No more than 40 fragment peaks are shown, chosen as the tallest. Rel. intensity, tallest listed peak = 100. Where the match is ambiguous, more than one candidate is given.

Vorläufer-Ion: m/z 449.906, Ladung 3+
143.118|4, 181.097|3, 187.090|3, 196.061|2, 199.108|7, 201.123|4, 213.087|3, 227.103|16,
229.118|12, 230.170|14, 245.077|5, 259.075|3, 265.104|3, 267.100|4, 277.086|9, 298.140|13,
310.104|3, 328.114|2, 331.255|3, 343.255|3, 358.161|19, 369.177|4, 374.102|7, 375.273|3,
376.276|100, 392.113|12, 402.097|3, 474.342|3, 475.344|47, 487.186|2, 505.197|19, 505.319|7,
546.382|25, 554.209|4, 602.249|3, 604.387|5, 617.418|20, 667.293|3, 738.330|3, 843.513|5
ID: IDEM(ox)PEAAVK(tmt) 99%
Molecular formula: C55[13C]4H99N12[15N]O20S
Theoretical neutral mass: 1346.6955 Da
Bonds covered: 8 of 9
Source protein: Hepatoma-derived growth factor (Hdgf, P51859)
Protein positions: 30-39
Protein's organism: Mus musculus
Neutral mass: 1346.696 Da
Residues whose order the peaks leave open: I1-D2
Peak identities: 376.276 [y1+] | 475.344 [y2+] | 546.382 [y3+] | 617.418 [y4+] | 843.513 [y6+] | 229.118 [b2+] | 358.161 [b3+] | 505.197 [b4+] | 602.249 [b5+] | 487.186 [b4-H2O+] | 667.293 [b6-CH4SO+] | 738.330 [b7-CH4SO+] | 201.123 [a2+] | 199.108 [PE-CO internal] | 227.103 [PE internal] | 245.077 [DE internal] | 259.075 [EM(ox)-H2O internal] | 277.086 [EM(ox) internal] | 298.140 [PEA internal] | 369.177 [PEAA internal] | 374.102 [DEM(ox)-H2O internal] | 392.113 [DEM(ox) internal] | 230.170 [tag ion]

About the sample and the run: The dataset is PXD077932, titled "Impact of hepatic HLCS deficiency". Source organism: Mus musculus. Recorded for this sample: run type: fraction series; material: liver; genotype: Hlcs floxed; time: 24 h fasted; tmt mix: eGFP-injected control and iCre-injected Hlcs liver knockout; fraction: 16. Enzymatic digestion was performed using trypsin. MS/MS on Orbitrap Fusion Lumos, fragmentation by HCD.